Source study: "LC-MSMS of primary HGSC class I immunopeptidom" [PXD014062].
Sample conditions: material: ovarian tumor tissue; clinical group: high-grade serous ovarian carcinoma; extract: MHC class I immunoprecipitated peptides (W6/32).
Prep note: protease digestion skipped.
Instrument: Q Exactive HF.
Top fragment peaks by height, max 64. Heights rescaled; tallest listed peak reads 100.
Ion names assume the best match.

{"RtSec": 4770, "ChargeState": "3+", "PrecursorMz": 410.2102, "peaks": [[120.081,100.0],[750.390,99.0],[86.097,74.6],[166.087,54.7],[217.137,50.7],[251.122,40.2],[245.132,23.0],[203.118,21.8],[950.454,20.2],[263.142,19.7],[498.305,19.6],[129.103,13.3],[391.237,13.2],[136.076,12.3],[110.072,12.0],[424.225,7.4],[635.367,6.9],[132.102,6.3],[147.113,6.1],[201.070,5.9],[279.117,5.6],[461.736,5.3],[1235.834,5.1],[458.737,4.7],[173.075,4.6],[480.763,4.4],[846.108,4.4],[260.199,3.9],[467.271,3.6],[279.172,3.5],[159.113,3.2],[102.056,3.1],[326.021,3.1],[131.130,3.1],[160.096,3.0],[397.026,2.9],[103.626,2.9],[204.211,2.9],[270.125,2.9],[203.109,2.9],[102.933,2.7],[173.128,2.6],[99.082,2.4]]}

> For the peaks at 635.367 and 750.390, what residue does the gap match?
Measured gap 115.023 versus residue mass 115.027: a match to aspartate (D).

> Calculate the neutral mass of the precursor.
With 1.00728 as the proton mass, (m/z − 1.00728) × 3 = 1227.609 Da.

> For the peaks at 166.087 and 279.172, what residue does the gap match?
Gap: 113.085 | Match: leucine or isoleucine (L/I) | Residue mass: 113.084

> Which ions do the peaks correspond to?
  120.08 immonium F
  750.39 b6
  86.10 immonium L/I
  166.09 y1
  950.45 b8
  498.31 b4
  110.07 immonium H
  424.23 b7^2
  635.37 b5
  201.07 int PC
  173.08 int PC-CO
  279.17 y2

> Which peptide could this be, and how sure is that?
RLIDHDPCLF
Certainty: very high
Not ruled out: none close

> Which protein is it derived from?
Abnormal spindle-like microcephaly-associated protein (ASPM, Q8IZT6), residues 904 to 913.

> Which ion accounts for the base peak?
m/z: 120.081 | Ion: immonium F | Description: the immonium ion of phenylalanine

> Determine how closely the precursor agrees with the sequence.
Theory gives m/z 410.2096; the error is then +1.4 ppm.

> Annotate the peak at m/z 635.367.
The annotation at m/z 635.367 is b5, which stands for the first 5 residues (RLIDH), charge 1+.